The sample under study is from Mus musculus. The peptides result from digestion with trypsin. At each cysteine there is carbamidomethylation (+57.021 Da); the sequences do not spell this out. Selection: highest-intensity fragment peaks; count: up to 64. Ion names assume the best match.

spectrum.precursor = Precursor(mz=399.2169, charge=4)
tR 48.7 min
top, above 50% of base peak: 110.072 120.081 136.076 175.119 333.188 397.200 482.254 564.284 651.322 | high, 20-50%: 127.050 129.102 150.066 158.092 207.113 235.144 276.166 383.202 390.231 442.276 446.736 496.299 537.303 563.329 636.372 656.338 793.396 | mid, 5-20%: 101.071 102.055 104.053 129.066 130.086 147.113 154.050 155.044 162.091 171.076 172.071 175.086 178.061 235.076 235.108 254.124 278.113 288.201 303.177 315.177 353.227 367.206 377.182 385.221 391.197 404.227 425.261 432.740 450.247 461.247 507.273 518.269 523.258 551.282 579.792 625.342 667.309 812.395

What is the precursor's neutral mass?
The value is 1592.838 Da, the product of (m/z − 1.00728) and 4.

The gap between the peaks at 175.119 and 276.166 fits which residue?
Taking the difference yields 101.047, in agreement with threonine (T), residue mass 101.048.

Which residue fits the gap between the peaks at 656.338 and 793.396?
Peak-to-peak difference 137.058; matches histidine (H), residue mass 137.059.

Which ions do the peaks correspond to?
110.072 Imm-H; 333.188 y3; 397.200 b6 2+; 482.254 b8 2+; 175.119 y1; 446.736 b7 2+; 656.338 b5; 793.396 b6; 158.092 y1-NH3; 276.166 y2; 404.227 y4; 101.071 Imm-Q; 518.269 y6; 461.247 y5; 315.177 y3-H2O; 129.066 GA internal; 102.055 a1

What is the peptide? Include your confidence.
ERELQHVALGGAGTR (99%)

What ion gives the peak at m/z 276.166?
For m/z 276.166, the assignment is y2: the last 2 residues (TR), charge 1+.